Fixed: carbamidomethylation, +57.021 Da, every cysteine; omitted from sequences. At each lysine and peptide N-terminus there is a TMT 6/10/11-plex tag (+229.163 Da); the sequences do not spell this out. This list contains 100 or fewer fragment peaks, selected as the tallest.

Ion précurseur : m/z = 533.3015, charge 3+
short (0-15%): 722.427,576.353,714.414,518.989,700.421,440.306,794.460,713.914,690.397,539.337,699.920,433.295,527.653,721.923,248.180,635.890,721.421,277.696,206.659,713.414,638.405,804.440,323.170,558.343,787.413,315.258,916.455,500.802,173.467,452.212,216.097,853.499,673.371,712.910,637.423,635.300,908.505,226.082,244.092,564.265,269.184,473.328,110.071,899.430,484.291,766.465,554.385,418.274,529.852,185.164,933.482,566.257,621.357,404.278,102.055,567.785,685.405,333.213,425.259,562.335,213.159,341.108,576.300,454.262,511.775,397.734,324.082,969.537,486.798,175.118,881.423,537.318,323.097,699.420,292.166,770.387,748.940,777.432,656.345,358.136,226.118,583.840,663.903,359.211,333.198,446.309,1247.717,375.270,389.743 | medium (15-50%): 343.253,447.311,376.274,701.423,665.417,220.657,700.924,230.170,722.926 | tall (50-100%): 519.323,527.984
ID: LPPQENNEAK 0.99
Chemical formula: C64[13C]8H118N16[15N]2O22
Precursor mass error: -3.2 ppm
Share of listed intensity explained: 34%
Bonds covered: 8 of 9
Protein: Acyl-protein thioesterase 1 (CTHT_0012390, G0S154)
Observed mass: 1596.883 Da
Residues the ladder does not order: P3-Q4
Ions assigned:
102.055 → Imm-E
230.170 → intact tag
315.258 → a1
323.170 → internal PPQ
343.253 → b1
358.136 → internal ENN
376.274 → y1
440.306 → b2
447.311 → y2
452.212 → internal PPQE
558.343 → y3-18
566.257 → internal PPQEN
576.353 → y3
637.423 → a4
665.417 → b4
673.371 → y4-17
690.397 → y4
766.465 → a5
777.432 → b5-17
787.413 → y5-17
794.460 → b5
804.440 → y5
908.505 → b6
916.455 → y6-17
933.482 → y6

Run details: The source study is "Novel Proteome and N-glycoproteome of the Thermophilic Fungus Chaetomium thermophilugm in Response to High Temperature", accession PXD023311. This one is from Thermochaetoides thermophila. Experimental condition: strain: CGMCC 3.17990; material: mycelium; medium: CCM medium; time: 3 days growth; temperature: 30, 50 and 55 °C mixed in one TMT set; fraction: 10. Proteins were proteolysed with trypsin. Instrument = Q Exactive Plus; fragmentation = HCD.